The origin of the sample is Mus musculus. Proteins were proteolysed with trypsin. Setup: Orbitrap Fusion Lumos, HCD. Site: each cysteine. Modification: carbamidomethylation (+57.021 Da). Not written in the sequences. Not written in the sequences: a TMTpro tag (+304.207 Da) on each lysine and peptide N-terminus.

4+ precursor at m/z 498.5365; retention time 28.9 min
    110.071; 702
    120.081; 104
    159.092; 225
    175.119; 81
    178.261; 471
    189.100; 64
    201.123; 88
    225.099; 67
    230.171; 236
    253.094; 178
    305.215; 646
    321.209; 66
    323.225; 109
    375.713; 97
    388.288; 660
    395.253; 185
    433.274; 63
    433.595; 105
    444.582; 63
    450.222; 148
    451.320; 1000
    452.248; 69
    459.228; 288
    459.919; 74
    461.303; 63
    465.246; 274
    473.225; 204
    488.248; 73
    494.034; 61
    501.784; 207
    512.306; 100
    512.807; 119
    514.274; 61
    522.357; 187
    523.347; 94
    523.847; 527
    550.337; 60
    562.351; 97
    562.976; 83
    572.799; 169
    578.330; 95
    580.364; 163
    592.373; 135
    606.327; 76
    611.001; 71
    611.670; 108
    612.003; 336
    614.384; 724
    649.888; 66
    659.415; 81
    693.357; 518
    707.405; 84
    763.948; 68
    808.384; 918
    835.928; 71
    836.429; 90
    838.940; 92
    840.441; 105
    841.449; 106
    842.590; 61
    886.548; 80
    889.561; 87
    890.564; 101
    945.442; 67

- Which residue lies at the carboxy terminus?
  Lysine [K].

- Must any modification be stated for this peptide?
  No reportable modification.

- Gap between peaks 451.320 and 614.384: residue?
  Here the gap is 163.064, a match for tyrosine (Y) with its residue mass of 163.063.

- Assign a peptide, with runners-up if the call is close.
  CLDDHKYK
Confidence: 0.99

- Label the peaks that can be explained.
  110.071 imm(H) | 225.099 int(DH-28) | 253.094 int(DH) | 305.215 whole tag | 395.253 y4^3 | 433.595 y5^3 | 451.320 y1 | 459.919 b6^3 | 465.246 b1 | 473.225 b5^2 | 494.034 prec-18^4 | 514.274 b7^3 | 523.847 y3^2 | 550.337 a2 | 578.330 b2 | 592.373 y4^2 | 614.384 y2 | 649.888 y5^2 | 693.357 b3 | 707.405 y6^2 | 763.948 y7^2 | 808.384 b4 | 945.442 b5

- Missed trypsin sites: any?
  1, namely after K6.